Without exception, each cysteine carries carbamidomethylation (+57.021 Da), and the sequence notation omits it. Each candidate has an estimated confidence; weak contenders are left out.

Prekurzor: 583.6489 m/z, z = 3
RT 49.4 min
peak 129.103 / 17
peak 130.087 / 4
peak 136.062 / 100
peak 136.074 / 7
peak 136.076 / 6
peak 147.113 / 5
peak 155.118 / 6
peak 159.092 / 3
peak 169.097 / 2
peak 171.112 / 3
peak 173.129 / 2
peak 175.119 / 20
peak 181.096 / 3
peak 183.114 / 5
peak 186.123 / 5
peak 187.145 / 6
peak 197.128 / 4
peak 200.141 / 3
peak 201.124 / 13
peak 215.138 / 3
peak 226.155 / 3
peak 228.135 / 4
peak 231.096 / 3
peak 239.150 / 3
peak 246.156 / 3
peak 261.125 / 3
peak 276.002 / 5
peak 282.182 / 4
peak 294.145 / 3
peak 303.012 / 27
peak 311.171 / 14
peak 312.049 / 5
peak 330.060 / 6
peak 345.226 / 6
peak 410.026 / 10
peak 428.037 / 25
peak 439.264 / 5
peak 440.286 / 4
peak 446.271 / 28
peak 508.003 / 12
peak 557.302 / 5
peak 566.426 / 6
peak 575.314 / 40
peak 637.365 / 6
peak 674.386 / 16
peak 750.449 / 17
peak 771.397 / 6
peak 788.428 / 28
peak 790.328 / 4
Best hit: S(ph)LQKPTILNVETVAR (more likely than not); else SLQKPT(ph)ILNVETVAR (less likely)
Marked peaks, taking the likeliest candidate: {"175.12": "y1", "183.11": "b2-H3PO4", "246.16": "y2", "311.17": "b3-H3PO4", "345.23": "y3", "439.26": "b4-H3PO4", "440.29": "int KPTI", "446.27": "y4", "557.30": "y5-H2O", "575.31": "y5", "637.37": "b6-H3PO4", "674.39": "y6", "750.45": "b7-H3PO4", "771.40": "y7-NH3", "788.43": "y7"}

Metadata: This sample is of Klebsiella pneumoniae origin. The sample: extract: phosphopeptide enrichment. The protease here was trypsin. Instrument for these spectra: TripleTOF 5600.